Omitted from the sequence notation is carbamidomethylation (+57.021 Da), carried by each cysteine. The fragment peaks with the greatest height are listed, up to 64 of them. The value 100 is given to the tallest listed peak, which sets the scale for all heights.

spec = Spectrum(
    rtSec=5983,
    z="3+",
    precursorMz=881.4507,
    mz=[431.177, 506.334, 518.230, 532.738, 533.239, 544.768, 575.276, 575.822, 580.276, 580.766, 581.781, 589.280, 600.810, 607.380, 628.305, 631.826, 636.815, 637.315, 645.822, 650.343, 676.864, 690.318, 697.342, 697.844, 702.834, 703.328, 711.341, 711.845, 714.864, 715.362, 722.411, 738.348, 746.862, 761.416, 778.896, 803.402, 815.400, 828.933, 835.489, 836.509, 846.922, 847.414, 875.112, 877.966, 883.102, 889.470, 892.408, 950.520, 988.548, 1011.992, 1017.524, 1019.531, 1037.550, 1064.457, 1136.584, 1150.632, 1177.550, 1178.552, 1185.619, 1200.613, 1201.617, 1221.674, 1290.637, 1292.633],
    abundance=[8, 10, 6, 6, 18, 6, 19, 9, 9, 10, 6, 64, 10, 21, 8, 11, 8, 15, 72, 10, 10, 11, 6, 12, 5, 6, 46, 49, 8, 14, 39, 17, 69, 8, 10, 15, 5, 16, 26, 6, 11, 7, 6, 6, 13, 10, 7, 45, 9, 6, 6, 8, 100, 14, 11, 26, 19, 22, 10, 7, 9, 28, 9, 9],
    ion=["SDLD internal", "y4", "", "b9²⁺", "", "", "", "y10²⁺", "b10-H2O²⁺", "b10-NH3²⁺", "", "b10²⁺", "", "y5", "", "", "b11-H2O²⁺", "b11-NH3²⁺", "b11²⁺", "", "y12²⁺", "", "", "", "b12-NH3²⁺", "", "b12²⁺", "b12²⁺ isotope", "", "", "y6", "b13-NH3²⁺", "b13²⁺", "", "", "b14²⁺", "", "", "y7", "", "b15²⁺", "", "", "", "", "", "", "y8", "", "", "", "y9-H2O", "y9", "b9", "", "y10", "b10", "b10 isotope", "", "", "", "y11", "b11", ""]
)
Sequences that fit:
1. DGTYIDRENILMALSDLDTFLVK (99%)
Modified residues: none
Molecular formula: C117H188N28O39S
Precursor mass error: -0.2 ppm
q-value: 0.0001
Observed mass: 2641.330 Da
Order taken from the database: D1-N9, F20-K23

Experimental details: Material from Adineta vaga was analysed. Sample details: material: whole animal soluble protein extract. Protein cleavage by trypsin. The instrument in this experiment was timsTOF Pro.